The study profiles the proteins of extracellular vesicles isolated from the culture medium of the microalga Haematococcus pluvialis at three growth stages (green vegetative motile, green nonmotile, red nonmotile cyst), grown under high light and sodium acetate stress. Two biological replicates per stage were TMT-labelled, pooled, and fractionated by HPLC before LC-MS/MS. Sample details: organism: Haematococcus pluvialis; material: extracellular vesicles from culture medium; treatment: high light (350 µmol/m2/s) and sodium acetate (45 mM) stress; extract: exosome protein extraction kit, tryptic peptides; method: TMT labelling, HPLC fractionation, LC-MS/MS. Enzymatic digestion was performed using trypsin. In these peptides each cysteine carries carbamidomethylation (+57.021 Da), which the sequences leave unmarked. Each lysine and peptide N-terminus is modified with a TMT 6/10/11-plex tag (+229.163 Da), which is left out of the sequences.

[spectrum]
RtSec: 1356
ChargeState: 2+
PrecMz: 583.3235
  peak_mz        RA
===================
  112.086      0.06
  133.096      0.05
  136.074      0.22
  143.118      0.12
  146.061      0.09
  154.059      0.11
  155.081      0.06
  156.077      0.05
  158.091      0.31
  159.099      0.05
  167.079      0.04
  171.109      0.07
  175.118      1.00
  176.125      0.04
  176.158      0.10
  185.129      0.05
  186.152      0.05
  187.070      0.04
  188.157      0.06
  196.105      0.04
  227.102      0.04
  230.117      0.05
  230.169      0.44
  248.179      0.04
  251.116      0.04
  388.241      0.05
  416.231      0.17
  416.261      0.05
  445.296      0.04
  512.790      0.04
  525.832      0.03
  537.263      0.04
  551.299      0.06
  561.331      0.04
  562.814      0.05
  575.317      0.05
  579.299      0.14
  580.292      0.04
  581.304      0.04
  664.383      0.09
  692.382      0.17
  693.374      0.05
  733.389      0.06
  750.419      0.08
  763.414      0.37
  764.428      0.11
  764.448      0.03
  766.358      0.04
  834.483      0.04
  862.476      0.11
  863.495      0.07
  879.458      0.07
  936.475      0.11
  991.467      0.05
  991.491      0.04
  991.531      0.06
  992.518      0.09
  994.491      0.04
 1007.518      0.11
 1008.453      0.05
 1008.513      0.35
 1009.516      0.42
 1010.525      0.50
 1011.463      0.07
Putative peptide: GEYIAVER [near certain, 99%]
Modifications: only the fixed ones
Precursor mass error: -1.5 ppm
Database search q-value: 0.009
Protein: AMP-binding domain-containing protein (HaLaN_10898, A0A699Z7F5)
Protein positions: 119-126
Precursor neutral mass: 1164.632 Da
Peptide ends: one end was not made by the enzyme
Residues whose order the peaks leave open: none
Explained peaks: 175.118 y1 +R; 750.419 y6; 879.458 y7 +E; 416.231 b2 +GE; 579.299 b3 +Y; 692.382 b4 +I; 763.414 b5 +A; 862.476 b6 +V; 991.531 b7 +E; 158.091 y1-NH3; 733.389 y6-NH3; 388.241 a2; 551.299 a3; 664.383 a4; 112.086 Imm-R-NH3; 136.074 Imm-Y; 230.169 whole tag